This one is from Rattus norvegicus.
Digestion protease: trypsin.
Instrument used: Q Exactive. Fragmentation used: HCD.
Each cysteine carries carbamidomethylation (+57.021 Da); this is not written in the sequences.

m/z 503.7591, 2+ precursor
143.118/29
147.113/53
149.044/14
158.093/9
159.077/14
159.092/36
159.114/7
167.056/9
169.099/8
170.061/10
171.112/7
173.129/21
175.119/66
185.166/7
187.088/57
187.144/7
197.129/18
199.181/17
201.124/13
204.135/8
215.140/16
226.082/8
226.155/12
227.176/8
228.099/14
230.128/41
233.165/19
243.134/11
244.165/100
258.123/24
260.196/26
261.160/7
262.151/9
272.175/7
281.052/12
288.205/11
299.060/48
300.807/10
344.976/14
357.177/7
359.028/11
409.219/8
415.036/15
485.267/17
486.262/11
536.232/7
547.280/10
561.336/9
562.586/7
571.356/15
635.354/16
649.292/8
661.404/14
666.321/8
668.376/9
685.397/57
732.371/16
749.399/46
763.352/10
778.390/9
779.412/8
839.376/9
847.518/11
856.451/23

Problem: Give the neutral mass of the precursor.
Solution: A neutral mass of 1005.504 Da follows from (m/z − 1.00728) × 2.

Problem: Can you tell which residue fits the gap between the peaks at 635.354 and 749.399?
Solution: The distance between the peaks is 114.045, which fits the residue mass of asparagine (N), 114.043.

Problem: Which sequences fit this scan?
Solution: AWNTM(+15.99)VLR (prob. 0.95)

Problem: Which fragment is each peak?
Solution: 158.093 -> y1-NH3, 159.092 -> imm. W, 175.119 -> y1, 230.128 -> a2, 258.123 -> b2, 288.205 -> y2, 571.356 -> y5-CH4SO, 635.354 -> y5, 685.397 -> y6-CH4SO, 732.371 -> y6-NH3, 749.399 -> y6

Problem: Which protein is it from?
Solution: Glycogen phosphorylase, liver form (Pygl, P09811), residues 797 to 804.